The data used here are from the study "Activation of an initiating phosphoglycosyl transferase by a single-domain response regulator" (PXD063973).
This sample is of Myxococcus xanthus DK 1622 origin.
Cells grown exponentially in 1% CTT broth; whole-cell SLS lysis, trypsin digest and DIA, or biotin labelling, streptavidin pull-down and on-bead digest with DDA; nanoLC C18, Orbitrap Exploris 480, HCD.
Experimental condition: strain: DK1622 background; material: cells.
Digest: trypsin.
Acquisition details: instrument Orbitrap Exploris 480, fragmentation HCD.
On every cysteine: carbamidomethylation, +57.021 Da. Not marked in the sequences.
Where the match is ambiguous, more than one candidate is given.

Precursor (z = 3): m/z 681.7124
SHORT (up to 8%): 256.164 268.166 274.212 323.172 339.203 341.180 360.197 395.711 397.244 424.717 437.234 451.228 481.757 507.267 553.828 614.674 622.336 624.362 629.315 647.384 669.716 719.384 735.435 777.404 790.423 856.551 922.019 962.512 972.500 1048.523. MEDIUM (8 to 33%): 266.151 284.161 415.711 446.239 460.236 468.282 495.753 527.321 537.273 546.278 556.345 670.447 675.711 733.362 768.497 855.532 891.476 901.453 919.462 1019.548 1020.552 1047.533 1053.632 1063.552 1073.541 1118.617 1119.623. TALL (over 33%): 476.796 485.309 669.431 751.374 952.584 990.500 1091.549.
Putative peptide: EAPRAPEPAATPSVLAPAVAK
Chance of being right: 99%
Theoretical neutral mass: 2042.1160 Da
Precursor error: -0.3 ppm
Explained intensity: 80%
Protein match: DnaK family protein (MXAN_6605, Q1CY00)
Location: 554-574
Species: Myxococcus xanthus
Fragment assignments:
| m/z | ion |
|---|---|
| 485.309 | y5 |
| 556.345 | y6 |
| 669.431 | y7 |
| 768.497 | y8 |
| 855.532 | y9 |
| 952.584 | y10 |
| 476.796 | y10^2 |
| 1053.632 | y11 |
| 527.321 | y11^2 |
| 922.019 | y19^2 |
| 622.336 | b6 |
| 751.374 | b7 |
| 424.717 | b8^2 |
| 919.462 | b9 |
| 460.236 | b9^2 |
| 990.500 | b10 |
| 495.753 | b10^2 |
| 1091.549 | b11 |
| 546.278 | b11^2 |
| 468.282 | y5-NH3 |
| 553.828 | y12-H2O^2 |
| 507.267 | b5-H2O |
| 733.362 | b7-H2O |
| 415.711 | b8-H2O^2 |
| 901.453 | b9-H2O |
| 451.228 | b9-H2O^2 |
| 972.500 | b10-H2O |
| 1073.541 | b11-H2O |
| 537.273 | b11-H2O^2 |
| 629.315 | b13-H2O^2 |
| 962.512 | a10 |
| 1063.552 | a11 |
| 675.711 | parent-H2O^3 |
| 266.151 | internal PSV-H2O |
| 268.166 | internal PAV |
| 284.161 | internal PSV |
| 339.203 | internal APAV |
| 341.180 | internal PAAT |
| 397.244 | internal PSVL |